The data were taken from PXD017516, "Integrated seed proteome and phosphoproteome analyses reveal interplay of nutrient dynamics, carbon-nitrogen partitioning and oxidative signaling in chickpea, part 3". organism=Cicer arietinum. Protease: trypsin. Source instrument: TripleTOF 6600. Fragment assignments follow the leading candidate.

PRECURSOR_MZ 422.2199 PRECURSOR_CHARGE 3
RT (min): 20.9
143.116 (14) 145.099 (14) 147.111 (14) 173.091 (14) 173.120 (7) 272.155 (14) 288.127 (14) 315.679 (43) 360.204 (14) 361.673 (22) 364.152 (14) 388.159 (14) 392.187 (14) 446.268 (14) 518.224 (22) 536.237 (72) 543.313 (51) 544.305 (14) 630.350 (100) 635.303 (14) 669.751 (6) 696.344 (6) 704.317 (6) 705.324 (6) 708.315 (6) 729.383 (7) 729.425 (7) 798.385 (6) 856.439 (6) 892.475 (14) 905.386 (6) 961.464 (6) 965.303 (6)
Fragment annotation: {"147.11": "y1", "446.27": "y4", "543.31": "y5", "272.16": "y5++", "630.35": "y6", "315.68": "y6++", "729.43": "y7", "892.48": "y8", "173.09": "b2", "536.24": "b5", "635.30": "b6", "518.22": "b5-H2O", "704.32": "b7-H2O", "145.10": "a2", "364.15": "internal AEY"}
Likeliest peptide: TAAEYVSPVAEK (prob. 99%)
Theoretical neutral mass: 1263.6347 Da
Matched intensity: 70%
From protein: Seed biotin-containing protein SBP65 (LOC101504303, A0A1S2XET4)
Measured neutral mass: 1263.638 Da